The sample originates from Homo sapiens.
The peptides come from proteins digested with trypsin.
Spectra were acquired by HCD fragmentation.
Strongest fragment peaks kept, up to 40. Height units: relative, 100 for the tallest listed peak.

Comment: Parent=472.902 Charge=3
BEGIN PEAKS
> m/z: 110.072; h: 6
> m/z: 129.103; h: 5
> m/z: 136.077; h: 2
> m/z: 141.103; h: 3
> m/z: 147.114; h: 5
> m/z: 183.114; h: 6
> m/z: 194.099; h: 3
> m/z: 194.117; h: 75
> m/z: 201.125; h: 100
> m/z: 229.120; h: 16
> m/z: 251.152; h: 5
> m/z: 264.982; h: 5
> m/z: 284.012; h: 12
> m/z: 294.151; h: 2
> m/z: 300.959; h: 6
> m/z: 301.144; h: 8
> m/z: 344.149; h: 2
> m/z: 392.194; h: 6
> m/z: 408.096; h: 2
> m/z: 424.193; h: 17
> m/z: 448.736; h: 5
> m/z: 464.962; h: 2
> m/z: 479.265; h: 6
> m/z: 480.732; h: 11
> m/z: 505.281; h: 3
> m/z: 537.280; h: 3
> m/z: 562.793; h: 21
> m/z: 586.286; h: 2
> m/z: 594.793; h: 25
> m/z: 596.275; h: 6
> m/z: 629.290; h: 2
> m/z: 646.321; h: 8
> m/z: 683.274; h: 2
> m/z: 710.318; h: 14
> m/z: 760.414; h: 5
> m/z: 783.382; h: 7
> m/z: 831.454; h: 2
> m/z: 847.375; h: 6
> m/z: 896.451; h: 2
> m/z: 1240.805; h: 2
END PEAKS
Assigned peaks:
147.11 → y1 +K
294.15 → y2 +M[Oxidation]
596.28 → y5 +SSQ
710.32 → y6 +N
847.38 → y7 +H
424.19 → y7^2
480.73 → y8^2 +L
537.28 → y9^2 +I
594.79 → y10^2 +D
229.12 → b2 +DL
344.15 → b3 +D
129.10 → y1-H2O
646.32 → y6-CH4SO
783.38 → y7-CH4SO
392.19 → y7-CH4SO^2
448.74 → y8-CH4SO^2
505.28 → y9-CH4SO^2
562.79 → y10-CH4SO^2
586.29 → y10-NH3^2
201.13 → a2
251.15 → LH internal
479.27 → DILH internal
110.07 → imm H
Best hit: DLDILHNSSQM[Oxidation]K 0.99
Molecular formula: C58H97N17O22S
Calculated mass: 1415.6715 Da
Backbone bonds with an ion: 8 of 11
Protein: Centromere protein Q (CENPQ, Q7L2Z9)
Position in protein: 241-252
Neutral mass: 1415.684 Da
Stretches of unproven order: D1-L2, S8-Q10